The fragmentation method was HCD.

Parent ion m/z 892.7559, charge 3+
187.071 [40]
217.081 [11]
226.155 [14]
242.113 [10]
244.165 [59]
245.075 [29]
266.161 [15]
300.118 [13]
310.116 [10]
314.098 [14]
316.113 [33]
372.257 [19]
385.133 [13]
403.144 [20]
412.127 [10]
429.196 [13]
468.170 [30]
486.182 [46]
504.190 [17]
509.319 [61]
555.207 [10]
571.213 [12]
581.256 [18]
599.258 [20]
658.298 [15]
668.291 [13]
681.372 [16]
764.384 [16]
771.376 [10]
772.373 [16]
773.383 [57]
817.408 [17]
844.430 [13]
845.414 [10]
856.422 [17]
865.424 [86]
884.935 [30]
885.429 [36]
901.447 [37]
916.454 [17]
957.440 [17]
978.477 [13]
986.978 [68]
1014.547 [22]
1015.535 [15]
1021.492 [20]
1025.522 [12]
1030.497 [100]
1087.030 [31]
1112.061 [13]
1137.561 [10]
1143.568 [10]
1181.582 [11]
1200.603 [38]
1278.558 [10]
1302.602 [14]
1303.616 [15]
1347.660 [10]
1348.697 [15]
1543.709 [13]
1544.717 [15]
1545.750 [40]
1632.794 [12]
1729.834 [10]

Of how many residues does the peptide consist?
Peptide length = 25 residues.

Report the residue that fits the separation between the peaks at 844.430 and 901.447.
The gap comes to 57.017. The residue that fits is glycine (G), residue mass 57.021.

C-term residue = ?
Lysine, K.

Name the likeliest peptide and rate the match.
#1 ADESTISWGPSPTFGELGYGDHKPK (very strong)

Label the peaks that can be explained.
y2 244.165, y3 372.257, y4 509.319, y6 681.372, y7 844.430, y8 901.447, y9 1014.547, y10 1143.568, y11 1200.603, y12 1347.660, y14 1545.750, y14²⁺ 773.383, y15 1632.794, y16 1729.834, y16²⁺ 865.424, y18²⁺ 986.978, y19²⁺ 1030.497, y20²⁺ 1087.030, y21²⁺ 1137.561, b2 187.071, b3 316.113, b4 403.144, b5 504.190, y2-H2O 226.155, y14-H2O²⁺ 764.384, y16-H2O²⁺ 856.422, y17-H2O²⁺ 884.935, y17-NH3²⁺ 885.429, y18-NH3²⁺ 978.477, y19-H2O²⁺ 1021.492, b4-H2O 385.133, b5-H2O 486.182, b6-H2O 599.258, internal-ES 217.081, internal-GPS 242.113, internal-DE 245.075, internal-HK 266.161, internal-GDH 310.116